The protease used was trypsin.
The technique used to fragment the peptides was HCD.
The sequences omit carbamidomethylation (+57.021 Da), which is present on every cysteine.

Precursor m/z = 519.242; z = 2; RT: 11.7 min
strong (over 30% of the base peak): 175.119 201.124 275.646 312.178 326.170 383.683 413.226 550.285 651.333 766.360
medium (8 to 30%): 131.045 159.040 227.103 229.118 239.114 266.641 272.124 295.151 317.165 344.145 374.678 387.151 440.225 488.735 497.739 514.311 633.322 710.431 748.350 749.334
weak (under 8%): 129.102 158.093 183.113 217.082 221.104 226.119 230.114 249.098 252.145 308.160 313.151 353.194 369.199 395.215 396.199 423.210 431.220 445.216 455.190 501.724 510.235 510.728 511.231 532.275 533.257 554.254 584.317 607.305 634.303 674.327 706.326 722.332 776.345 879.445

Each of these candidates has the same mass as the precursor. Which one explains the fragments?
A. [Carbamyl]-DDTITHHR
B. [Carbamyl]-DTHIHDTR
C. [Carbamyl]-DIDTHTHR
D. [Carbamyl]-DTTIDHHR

Pick C, [Carbamyl]-DIDTHTHR.

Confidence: 0.99
What each peak is: [(131.045, "a1"), (158.093, "y1-NH3"), (159.040, "b1"), (175.119, "y1"), (201.124, "internal ID-CO"), (217.082, "internal DT"), (221.104, "internal TH-H2O"), (229.118, "internal ID"), (239.114, "internal TH"), (266.641, "y4-H2O++"), (272.124, "b2"), (275.646, "y4++"), (295.151, "y2-NH3"), (312.178, "y2"), (317.165, "y5-H2O++"), (326.170, "y5++"), (374.678, "y6-H2O++"), (383.683, "y6++"), (387.151, "b3"), (395.215, "y3-H2O"), (396.199, "y3-NH3"), (413.226, "y3"), (431.220, "y7-H2O++"), (440.225, "y7++"), (455.190, "internal DTHT"), (510.235, "p-H2O++"), (510.728, "p-NH3++"), (511.231, "p-NH3++ isotope"), (532.275, "y4-H2O"), (533.257, "y4-NH3"), (550.285, "y4"), (633.322, "y5-H2O"), (634.303, "y5-NH3"), (651.333, "y5"), (748.350, "y6-H2O"), (749.334, "y6-NH3"), (766.360, "y6"), (879.445, "y7")]